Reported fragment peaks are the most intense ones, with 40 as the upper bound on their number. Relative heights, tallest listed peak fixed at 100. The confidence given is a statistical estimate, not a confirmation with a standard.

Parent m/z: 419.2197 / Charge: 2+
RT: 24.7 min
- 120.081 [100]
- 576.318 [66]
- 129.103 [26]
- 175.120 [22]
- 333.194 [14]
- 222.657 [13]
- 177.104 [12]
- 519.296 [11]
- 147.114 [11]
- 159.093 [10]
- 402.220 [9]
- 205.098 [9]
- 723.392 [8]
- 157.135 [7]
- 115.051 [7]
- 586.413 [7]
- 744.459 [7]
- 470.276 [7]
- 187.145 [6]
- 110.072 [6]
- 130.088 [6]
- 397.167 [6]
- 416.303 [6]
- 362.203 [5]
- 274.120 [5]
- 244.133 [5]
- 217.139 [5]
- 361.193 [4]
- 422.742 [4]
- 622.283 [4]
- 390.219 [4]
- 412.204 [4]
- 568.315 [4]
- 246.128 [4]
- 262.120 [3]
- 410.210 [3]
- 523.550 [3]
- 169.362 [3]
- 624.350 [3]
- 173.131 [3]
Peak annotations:
m/z 147.114: y1 +K
m/z 333.194: y2 +W
m/z 519.296: y4 +VS
m/z 576.318: y5 +G
m/z 723.392: y6 +F
m/z 362.203: y6²⁺
m/z 115.051: b2 +GG
m/z 262.120: b3 +F
m/z 129.103: y1-H2O
m/z 130.088: y1-NH3
m/z 402.220: y3-H2O
m/z 410.210: prec-H2O²⁺
m/z 177.104: internal GF-CO
m/z 205.098: internal GF
m/z 274.120: internal SW
m/z 120.081: immonium F
m/z 159.093: immonium W
Candidate: GGFGVSWK (99%)
Calculated monoisotopic mass: 836.4181 Da
Matched intensity: 69%
Bond coverage: 5 of 7
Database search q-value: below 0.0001
Protein: Ferredoxin-like protein (DEACI_2544, A0A8S0WPF0)
Protein positions: 83-90
Precursor neutral mass: 836.425 Da
Order not shown by the fragments: V5-S6

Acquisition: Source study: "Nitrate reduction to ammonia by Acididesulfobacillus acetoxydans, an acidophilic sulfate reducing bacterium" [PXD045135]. Organism(s): Acididesulfobacillus acetoxydans. Recorded for this sample: strain: DSM 29876; material: cells; medium: anoxic basal medium with glycerol and yeast extract; time: mid-exponential phase; treatment: nitrate as electron acceptor (20 mM nitrate). Protein digestion was performed with trypsin. Spectra from Orbitrap Exploris 480, fragmentation method HCD.